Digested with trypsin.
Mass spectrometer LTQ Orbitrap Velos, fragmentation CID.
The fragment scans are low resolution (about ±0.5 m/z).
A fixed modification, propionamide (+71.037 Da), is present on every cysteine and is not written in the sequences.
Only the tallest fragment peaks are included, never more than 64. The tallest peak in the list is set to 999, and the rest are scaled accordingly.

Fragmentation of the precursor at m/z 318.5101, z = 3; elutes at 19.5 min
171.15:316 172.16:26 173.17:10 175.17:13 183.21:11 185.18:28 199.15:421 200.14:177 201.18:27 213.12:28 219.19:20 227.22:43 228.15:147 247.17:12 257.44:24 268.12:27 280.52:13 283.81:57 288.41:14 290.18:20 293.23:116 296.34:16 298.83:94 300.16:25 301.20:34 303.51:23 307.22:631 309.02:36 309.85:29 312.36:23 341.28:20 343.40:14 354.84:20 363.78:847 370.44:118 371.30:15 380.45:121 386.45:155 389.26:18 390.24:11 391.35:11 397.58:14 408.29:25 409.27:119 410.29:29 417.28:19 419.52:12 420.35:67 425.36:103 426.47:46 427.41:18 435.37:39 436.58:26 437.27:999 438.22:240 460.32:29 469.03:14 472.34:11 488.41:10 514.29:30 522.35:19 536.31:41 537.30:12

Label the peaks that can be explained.
514.29  y4
307.22  y5 2+
363.78  y6 2+
420.35  y7 2+
228.15  b2
341.28  b3
171.15  b3 2+
409.27  y3-H2O
410.29  y3-H2O 13C

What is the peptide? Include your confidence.
NLLVSDHR 99%

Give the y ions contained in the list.
y4, y5, y6 and y7.

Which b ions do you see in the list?
b2 and b3.

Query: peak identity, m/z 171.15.
What appears at m/z 171.15 is b3 2+, namely the first 3 residues (NLL), charge 2+.